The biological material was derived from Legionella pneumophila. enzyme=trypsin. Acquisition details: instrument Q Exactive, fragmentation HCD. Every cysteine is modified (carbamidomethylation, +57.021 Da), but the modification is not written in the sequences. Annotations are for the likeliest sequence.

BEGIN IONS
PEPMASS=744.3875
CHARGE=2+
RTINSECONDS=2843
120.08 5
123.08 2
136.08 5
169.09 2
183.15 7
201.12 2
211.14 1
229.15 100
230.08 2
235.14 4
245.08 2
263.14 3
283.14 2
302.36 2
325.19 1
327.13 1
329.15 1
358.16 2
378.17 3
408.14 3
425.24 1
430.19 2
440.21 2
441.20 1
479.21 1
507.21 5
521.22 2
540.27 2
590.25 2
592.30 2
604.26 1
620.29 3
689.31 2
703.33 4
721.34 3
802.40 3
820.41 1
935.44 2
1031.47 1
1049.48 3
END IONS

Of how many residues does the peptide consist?
13 residues in total.

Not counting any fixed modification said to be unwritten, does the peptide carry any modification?
No.

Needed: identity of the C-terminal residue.
Leucine or isoleucine (L/I)

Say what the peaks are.
229.15 (y_2); 263.14 (b_2); 378.17 (b_3); 507.21 (b_4); 620.29 (b_5); 721.34 (b_6); 820.41 (b_7); 935.44 (b_8); 1049.48 (b_9); 211.14 (y_2-18); 703.33 (b_6-18); 802.40 (b_7-18); 1031.47 (b_9-18); 235.14 (a_2); 479.21 (a_4); 592.30 (a_5); 201.12 (TV internal); 230.08 (DN internal); 245.08 (DE internal); 325.19 (NPI internal); 327.13 (DNP internal); 329.15 (VDN internal); 358.16 (DEI internal); 408.14 (YDE internal); 430.19 (TVDN internal); 440.21 (DNPI internal); 521.22 (YDEI internal); 136.08 (imm Y)

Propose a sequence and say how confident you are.
VYDEITVDNPIPL
Probability: 99%

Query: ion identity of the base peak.
Peak at m/z 229.15, assigned y_2: the last 2 residues (PL), charge 1+.

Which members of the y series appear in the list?
y2.

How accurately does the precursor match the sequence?
Computed m/z 744.3850, giving +3.3 ppm error.

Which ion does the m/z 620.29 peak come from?
The m/z 620.29 peak is b_5, meaning the first 5 residues (VYDEI), charge 1+.